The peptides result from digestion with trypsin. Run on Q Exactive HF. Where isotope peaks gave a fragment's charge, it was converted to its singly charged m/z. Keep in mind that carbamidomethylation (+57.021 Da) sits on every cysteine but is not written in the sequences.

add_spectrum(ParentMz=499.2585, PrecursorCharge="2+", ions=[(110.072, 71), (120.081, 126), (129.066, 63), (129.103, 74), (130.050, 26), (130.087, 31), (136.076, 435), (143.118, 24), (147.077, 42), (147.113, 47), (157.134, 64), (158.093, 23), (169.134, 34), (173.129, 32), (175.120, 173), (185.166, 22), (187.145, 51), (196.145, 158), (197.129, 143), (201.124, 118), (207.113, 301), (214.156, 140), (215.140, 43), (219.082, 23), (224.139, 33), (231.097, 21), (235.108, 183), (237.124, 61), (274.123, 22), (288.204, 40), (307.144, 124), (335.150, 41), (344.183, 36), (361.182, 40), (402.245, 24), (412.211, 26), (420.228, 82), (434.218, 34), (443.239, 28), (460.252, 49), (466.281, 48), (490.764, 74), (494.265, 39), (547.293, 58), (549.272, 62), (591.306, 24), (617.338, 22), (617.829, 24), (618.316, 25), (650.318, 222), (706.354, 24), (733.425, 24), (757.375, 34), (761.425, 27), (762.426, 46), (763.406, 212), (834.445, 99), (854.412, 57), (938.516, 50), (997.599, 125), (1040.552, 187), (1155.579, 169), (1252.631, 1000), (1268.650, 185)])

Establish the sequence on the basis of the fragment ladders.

Precursor (2+) at m/z 499.2585: neutral mass 996.502 Da.

y-ion ladder, read starting at the C-terminus, from H2O plus a proton (19.018):
y1 147.113: +128.095 = K
y2 307.144: +160.031 = C(+57.02)
y3 420.228: +113.084 = L/I
y4 549.272: +129.044 = E
y5 650.318: +101.046 = T
y6 763.406: +113.088 = L/I
y7 834.445: +71.039 = A
The last y ion falls 163.06 short of MH+, which corresponds to Y

For the matched peptide, YAITELCK, the calculated mass is 996.495 Da. The masses do not tell L from I, so that choice is not read from the ladders.

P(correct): 99%
Annotation: imm Y 136.076 | a2 207.113 | y5 650.318 | y6 763.406 | b2 235.108 | y2 307.144 | y7 834.445 | y3 420.228 | y1-H2O 129.103 | y4 549.272 | y1 147.113 | internal ITE 344.183 | y1-NH3 130.087